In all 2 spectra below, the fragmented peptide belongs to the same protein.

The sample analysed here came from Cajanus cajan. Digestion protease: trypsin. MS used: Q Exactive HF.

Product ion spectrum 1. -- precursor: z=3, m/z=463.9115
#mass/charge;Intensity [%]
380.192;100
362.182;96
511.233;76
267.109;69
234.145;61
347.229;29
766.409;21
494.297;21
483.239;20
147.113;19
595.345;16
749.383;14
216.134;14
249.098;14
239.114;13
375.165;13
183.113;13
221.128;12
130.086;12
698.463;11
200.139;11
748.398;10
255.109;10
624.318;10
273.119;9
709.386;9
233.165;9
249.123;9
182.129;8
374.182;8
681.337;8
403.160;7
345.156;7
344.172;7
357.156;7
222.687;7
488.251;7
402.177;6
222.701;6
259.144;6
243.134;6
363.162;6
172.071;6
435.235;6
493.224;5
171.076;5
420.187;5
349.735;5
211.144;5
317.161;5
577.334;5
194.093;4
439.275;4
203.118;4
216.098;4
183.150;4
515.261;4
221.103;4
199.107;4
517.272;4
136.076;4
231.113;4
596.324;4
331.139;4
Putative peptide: HELMLGNTFISK
Probability: 0.99
Fragment matches: y1-NH3 at 130.086 | y1 at 147.113 | GN internal at 172.071 | NT internal at 216.098 | y2-H2O at 216.134 | TF-CO internal at 221.128 | TF-H2O internal at 231.113 | y2 at 234.145 | a2 at 239.114 | EL internal at 243.134 | b2-H2O at 249.098 | TF internal at 249.123 | GNT-H2O internal at 255.109 | b2 at 267.109 | GNT internal at 273.119 | y3 at 347.229 | b3-H2O at 362.182 | b3 at 380.192 | GNTF internal at 420.187 | a4 at 483.239 | b4-H2O at 493.224 | y4 at 494.297 | b4 at 511.233 | y5-H2O at 577.334 | y5 at 595.345 | a5 at 596.324 | b5 at 624.318 | b6 at 681.337 | y6 at 709.386 | y7-H2O at 748.398 | y7-NH3 at 749.383 | y7 at 766.409

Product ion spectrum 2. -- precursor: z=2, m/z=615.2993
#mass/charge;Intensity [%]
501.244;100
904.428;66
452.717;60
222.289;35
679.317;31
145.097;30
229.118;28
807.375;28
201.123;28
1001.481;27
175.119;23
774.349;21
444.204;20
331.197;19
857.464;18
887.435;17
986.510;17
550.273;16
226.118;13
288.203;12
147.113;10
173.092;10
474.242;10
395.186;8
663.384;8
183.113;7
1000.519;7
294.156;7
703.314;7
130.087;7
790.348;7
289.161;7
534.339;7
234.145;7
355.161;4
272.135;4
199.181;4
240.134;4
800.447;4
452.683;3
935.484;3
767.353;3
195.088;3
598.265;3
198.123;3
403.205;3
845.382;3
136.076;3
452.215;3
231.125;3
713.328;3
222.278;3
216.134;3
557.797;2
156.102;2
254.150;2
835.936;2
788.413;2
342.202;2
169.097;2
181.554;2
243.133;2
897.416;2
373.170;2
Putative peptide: EVPPQEFNNR
Probability: 0.99
Fragment matches: y1 at 175.119 | PQ-CO internal at 198.123 | a2 at 201.123 | PQ internal at 226.118 | b2 at 229.118 | y2-NH3 at 272.135 | y2 at 289.161 | PQE internal at 355.161 | y6-H2O++ at 395.186 | y3 at 403.205 | y7-NH3++ at 444.204 | PPQE internal at 452.215 | y7++ at 452.717 | y8++ at 501.244 | y4 at 550.273 | y5 at 679.317 | PPQEFN internal at 713.328 | y6-NH3 at 790.348 | y6 at 807.375 | y7 at 904.428 | y8 at 1001.481
Likely interfering peptide: VEIIANDQGNR (2+), giving b3 at 342.202 | y4 at 474.242 | y6 at 703.314 | y7 at 774.349 | y8 at 887.435 | y9 at 1000.519

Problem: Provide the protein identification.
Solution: Tocopherol cyclase, chloroplastic (KK1_011389, A0A151TDM4).

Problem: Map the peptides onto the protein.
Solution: HELMLGNTFISK (161-172), EVPPQEFNNR (181-190).

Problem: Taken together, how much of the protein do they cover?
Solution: Together they cover 22 out of 483 residues (5%).